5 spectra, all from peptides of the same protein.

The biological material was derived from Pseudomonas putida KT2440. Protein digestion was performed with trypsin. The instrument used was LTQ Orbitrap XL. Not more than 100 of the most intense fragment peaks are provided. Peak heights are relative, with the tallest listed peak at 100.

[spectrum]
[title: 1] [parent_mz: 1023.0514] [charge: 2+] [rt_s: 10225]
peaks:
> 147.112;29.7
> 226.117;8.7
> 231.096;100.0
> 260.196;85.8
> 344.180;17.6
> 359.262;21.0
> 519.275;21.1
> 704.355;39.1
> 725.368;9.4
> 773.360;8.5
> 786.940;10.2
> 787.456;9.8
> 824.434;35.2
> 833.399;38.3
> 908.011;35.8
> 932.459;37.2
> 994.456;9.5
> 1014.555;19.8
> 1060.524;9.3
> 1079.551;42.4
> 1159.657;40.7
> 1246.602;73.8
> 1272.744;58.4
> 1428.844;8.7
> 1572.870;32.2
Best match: TEIEGSGVLSKEDIVEVLK
Conf.: high
Competing matches: -
Fragment assignments: 147.112 -> y1 +K, 260.196 -> y2 +L, 359.262 -> y3 +V, 1159.657 -> y10, 1272.744 -> y11 +L, 1428.844 -> y13 +GV, 1572.870 -> y15 +GS, 786.940 -> y15++, 908.011 -> y17++ +IE, 231.096 -> b2 +TE, 344.180 -> b3 +I, 773.360 -> b8, 1014.555 -> prec-NH3++
Likely co-fragmented peptide: TPAC[Carbamidomethyl]PVVVSPAPQGC[Carbamidomethyl]EGIWQVEGQGSDLK/3 at m/z 1022.83, with 519.275 -> y5, 704.355 -> y7, 824.434 -> b8, 833.399 -> y8, 932.459 -> y9, 1060.524 -> y10, 1079.551 -> b11, 1246.602 -> y11

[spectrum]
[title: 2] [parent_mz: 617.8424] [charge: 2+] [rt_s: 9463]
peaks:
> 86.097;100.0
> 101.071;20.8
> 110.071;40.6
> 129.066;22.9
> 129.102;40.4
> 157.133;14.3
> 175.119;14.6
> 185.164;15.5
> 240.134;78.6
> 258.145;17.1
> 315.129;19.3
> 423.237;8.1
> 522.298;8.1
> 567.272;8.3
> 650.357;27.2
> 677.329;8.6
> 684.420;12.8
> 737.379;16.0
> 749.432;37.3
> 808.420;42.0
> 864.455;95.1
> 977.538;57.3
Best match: GTVIDVQVFTR
Conf.: high
Competing matches: -
Fragment assignments: 175.119 -> y1 +R, 423.237 -> y3 +FT, 522.298 -> y4 +V, 650.357 -> y5 +Q, 749.432 -> y6 +V, 864.455 -> y7 +D, 977.538 -> y8 +I, 258.145 -> b3 +GTV, 240.134 -> b3-H2O, 86.097 -> immonium L/I, 101.071 -> immonium Q
Likely co-fragmented peptide: GAADIAAVFTGDK/2 at m/z 618.32, with 129.066 -> b2, 315.129 -> b4, 567.272 -> y5, 737.379 -> y7, 808.420 -> y8

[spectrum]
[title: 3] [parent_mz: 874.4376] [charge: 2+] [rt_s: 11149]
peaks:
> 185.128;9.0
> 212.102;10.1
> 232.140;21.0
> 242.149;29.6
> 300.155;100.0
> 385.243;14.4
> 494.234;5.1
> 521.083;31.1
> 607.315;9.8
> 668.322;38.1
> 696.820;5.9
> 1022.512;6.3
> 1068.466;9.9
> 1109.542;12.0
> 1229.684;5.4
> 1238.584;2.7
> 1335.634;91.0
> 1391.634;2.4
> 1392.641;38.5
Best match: LADLPESGQMVLFDGR
Conf.: high
Competing matches: -
Fragment assignments: 232.140 -> y2 +GR, 494.234 -> y4 +FD, 607.315 -> y5 +L, 1022.512 -> y9, 1109.542 -> y10 +S, 1238.584 -> y11 +E, 1335.634 -> y12 +P, 668.322 -> y12++, 185.128 -> b2 +LA, 300.155 -> b3 +D

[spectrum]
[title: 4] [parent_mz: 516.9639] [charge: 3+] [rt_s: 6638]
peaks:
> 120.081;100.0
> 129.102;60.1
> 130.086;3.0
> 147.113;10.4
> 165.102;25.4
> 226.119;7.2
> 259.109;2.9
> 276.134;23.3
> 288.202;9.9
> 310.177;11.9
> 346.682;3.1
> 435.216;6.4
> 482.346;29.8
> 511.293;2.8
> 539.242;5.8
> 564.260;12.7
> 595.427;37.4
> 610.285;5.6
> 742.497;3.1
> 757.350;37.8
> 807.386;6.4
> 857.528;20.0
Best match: VRLIIFDKESSNK
Conf.: high
Competing matches: -
Fragment assignments: 147.113 -> y1 +K, 435.216 -> y4 +SSN, 564.260 -> y5 +E, 346.682 -> y6++ +K, 807.386 -> y7 +D, 482.346 -> b4, 595.427 -> b5 +I, 742.497 -> b6 +F, 857.528 -> b7 +D, 129.102 -> y1-H2O, 130.086 -> y1-NH3, 120.081 -> b2-NH3++, 511.293 -> prec-NH3+++

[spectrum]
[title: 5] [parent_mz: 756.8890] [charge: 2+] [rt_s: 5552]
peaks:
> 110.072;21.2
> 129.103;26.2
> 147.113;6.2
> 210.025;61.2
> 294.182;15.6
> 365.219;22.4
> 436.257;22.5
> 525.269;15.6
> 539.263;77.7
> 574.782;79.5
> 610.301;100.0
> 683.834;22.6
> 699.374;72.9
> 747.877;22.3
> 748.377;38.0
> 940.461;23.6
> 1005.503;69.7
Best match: DHFRDVGLHAAFK
Conf.: high
Competing matches: -
Fragment assignments: 147.113 -> y1 +K, 294.182 -> y2 +F, 365.219 -> y3 +A, 436.257 -> y4 +A, 699.374 -> y12++, 940.461 -> b8, 539.263 -> b9++ +H, 574.782 -> b10++ +A, 610.301 -> b11++ +A, 683.834 -> b12++ +F, 129.103 -> y1-H2O, 747.877 -> prec-H2O++, 748.377 -> prec-NH3++, 110.072 -> immonium H

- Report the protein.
  DNA-directed RNA polymerase subunit beta (rpoB, Q88QP2).

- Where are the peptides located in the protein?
  DHFRDVGLHAAFK (46-58), VRLIIFDKESSNK (104-116), TEIEGSGVLSKEDIVEVLK (417-435), GTVIDVQVFTR (931-941), LADLPESGQMVLFDGR (1216-1231).

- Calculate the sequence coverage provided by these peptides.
  The covered part amounts to 72 of 1357 residues (5%).